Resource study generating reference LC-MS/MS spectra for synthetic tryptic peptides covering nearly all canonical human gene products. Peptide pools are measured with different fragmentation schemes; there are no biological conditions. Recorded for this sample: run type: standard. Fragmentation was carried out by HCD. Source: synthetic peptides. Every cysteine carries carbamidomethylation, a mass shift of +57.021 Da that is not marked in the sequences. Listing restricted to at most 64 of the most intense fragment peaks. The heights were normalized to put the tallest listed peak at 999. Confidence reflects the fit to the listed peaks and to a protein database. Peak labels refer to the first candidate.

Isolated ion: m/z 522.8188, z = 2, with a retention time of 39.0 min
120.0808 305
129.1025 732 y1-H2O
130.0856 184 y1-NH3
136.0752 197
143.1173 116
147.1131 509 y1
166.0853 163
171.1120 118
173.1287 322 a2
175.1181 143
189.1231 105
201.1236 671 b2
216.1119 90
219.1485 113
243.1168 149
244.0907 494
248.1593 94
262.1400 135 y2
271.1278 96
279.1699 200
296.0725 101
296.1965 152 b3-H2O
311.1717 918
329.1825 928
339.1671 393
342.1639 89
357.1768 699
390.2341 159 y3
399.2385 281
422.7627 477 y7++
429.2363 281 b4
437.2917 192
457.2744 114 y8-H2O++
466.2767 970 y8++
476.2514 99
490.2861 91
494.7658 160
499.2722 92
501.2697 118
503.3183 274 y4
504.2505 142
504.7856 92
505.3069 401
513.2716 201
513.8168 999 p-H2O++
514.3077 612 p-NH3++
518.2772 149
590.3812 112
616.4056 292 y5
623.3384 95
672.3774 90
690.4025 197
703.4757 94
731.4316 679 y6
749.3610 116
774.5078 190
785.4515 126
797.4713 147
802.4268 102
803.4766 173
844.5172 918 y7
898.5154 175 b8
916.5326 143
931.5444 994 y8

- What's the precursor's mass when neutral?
  Take the m/z, subtract 1.00728, multiply what remains by 2, and you get 1043.623 Da.

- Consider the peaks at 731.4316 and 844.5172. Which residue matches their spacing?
  The distance between the peaks is 113.0856, which fits the residue mass of leucine or isoleucine (L/I), 113.0841.

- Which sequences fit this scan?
  ISLDILKDK (prob. 99%)